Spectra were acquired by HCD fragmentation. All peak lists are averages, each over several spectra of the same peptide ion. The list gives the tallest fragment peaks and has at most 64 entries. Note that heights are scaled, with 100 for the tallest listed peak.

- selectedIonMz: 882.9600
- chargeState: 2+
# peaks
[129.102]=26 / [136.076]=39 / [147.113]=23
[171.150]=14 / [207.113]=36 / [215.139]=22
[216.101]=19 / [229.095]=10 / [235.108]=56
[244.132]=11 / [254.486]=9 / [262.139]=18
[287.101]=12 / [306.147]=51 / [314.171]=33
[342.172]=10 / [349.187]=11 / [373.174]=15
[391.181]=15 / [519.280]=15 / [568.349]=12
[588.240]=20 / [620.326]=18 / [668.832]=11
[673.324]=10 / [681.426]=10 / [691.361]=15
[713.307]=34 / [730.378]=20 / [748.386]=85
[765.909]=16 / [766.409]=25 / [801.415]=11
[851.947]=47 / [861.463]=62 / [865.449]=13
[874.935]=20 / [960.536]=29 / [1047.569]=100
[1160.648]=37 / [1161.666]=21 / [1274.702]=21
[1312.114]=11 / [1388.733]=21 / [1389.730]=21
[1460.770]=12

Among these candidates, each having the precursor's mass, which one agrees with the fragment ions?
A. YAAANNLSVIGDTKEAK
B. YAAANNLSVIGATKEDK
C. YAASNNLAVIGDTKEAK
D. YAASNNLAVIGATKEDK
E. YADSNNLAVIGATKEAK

B = YAAANNLSVIGATKEDK. The b and y ions that match come to 14 for A, 18 for B, 10 for C, 14 for D and 4 for E.

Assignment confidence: 99%
Annotated peaks:
  147.113 y1 +K
  262.139 y2 +D
  391.181 y3 +E
  519.280 y4 +K
  620.326 y5 +T
  691.361 y6 +A
  748.386 y7 +G
  861.463 y8 +I
  960.536 y9 +V
  1047.569 y10 +S
  1160.648 y11 +L
  1274.702 y12 +N
  1388.733 y13 +N
  730.378 y14 2+ +A
  765.909 y15 2+ +A
  801.415 y16 2+ +A
  235.108 b2 +YA
  306.147 b3 +A
  129.102 y1-H2O
  244.132 y2-H2O
  373.174 y3-H2O
  588.240 b6-NH3
  207.113 a2
  229.095 internal NN
  342.172 internal NNL
  136.076 imm Y
  766.409 y15 2+ isotope
  1161.666 y11 isotope
  1389.730 y13 isotope